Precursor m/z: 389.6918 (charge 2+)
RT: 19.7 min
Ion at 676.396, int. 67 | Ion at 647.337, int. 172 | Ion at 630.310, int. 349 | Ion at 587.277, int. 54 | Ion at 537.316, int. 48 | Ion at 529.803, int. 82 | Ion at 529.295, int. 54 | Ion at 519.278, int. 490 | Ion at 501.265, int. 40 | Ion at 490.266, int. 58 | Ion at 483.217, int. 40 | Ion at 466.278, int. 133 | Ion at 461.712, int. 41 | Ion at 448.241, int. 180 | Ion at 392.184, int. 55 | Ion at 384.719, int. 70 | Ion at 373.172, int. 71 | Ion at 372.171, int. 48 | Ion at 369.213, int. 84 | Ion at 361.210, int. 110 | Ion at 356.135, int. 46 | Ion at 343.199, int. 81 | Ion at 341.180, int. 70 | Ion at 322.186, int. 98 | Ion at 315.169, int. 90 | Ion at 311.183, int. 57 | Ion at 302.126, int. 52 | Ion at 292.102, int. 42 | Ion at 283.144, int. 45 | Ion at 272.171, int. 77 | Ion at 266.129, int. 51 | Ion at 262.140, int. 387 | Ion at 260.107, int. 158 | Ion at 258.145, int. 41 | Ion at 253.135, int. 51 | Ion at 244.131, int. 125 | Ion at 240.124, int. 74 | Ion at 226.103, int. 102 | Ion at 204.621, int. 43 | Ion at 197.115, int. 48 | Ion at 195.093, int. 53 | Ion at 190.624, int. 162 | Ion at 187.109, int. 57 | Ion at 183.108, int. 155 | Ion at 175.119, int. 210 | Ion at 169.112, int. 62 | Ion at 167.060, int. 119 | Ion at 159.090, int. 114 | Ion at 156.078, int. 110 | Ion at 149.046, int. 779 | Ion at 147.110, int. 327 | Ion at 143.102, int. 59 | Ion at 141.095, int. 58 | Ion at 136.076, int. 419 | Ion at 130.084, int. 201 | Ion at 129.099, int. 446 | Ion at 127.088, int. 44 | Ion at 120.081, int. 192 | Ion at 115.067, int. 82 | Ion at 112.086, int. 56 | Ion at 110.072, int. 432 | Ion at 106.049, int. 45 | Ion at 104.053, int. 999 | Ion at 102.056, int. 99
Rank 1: MQASVDK (confident, 99%)
PTMs: none
Precursor mass error: -0.1 ppm
Backbone bonds with an ion: 6 of 6
Protein: Nucleophosmin (NPM1, P16039)
Neutral mass: 777.369 Da
Order taken from the database: none
What each peak is:
Ion at 676.396, int. 67 [?] | Ion at 647.337, int. 172 [y6] | Ion at 630.310, int. 349 [y6-NH3] | Ion at 587.277, int. 54 [?] | Ion at 537.316, int. 48 [?] | Ion at 529.803, int. 82 [?] | Ion at 529.295, int. 54 [?] | Ion at 519.278, int. 490 [y5] | Ion at 501.265, int. 40 [y5-H2O] | Ion at 490.266, int. 58 [?] | Ion at 483.217, int. 40 [?] | Ion at 466.278, int. 133 [?] | Ion at 461.712, int. 41 [?] | Ion at 448.241, int. 180 [y4] | Ion at 392.184, int. 55 [?] | Ion at 384.719, int. 70 [?] | Ion at 373.172, int. 71 [int. ASVD] | Ion at 372.171, int. 48 [?] | Ion at 369.213, int. 84 [?] | Ion at 361.210, int. 110 [y3] | Ion at 356.135, int. 46 [?] | Ion at 343.199, int. 81 [y3-H2O] | Ion at 341.180, int. 70 [?] | Ion at 322.186, int. 98 [?] | Ion at 315.169, int. 90 [y6-H2O^2+] | Ion at 311.183, int. 57 [?] | Ion at 302.126, int. 52 [?] | Ion at 292.102, int. 42 [?] | Ion at 283.144, int. 45 [?] | Ion at 272.171, int. 77 [?] | Ion at 266.129, int. 51 [?] | Ion at 262.140, int. 387 [y2] | Ion at 260.107, int. 158 [b2] | Ion at 258.145, int. 41 [int. ASV] | Ion at 253.135, int. 51 [?] | Ion at 244.131, int. 125 [y2-H2O] | Ion at 240.124, int. 74 [?] | Ion at 226.103, int. 102 [?] | Ion at 204.621, int. 43 [?] | Ion at 197.115, int. 48 [?] | Ion at 195.093, int. 53 [?] | Ion at 190.624, int. 162 [?] | Ion at 187.109, int. 57 [int. SV] | Ion at 183.108, int. 155 [?] | Ion at 175.119, int. 210 [?] | Ion at 169.112, int. 62 [?] | Ion at 167.060, int. 119 [?] | Ion at 159.090, int. 114 [?] | Ion at 156.078, int. 110 [?] | Ion at 149.046, int. 779 [?] | Ion at 147.110, int. 327 [y1] | Ion at 143.102, int. 59 [?] | Ion at 141.095, int. 58 [?] | Ion at 136.076, int. 419 [?] | Ion at 130.084, int. 201 [y1-NH3] | Ion at 129.099, int. 446 [?] | Ion at 127.088, int. 44 [?] | Ion at 120.081, int. 192 [?] | Ion at 115.067, int. 82 [?] | Ion at 112.086, int. 56 [?] | Ion at 110.072, int. 432 [?] | Ion at 106.049, int. 45 [?] | Ion at 104.053, int. 999 [imm(M)] | Ion at 102.056, int. 99 [?]

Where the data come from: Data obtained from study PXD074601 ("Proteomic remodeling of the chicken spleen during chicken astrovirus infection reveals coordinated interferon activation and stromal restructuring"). This sample is of Gallus gallus origin. Conditions of this sample: strain: specific-pathogen-free White Leghorn; material: spleen; time: 4 days post-infection. Proteins were digested with trypsin. The peptides were measured on Q Exactive.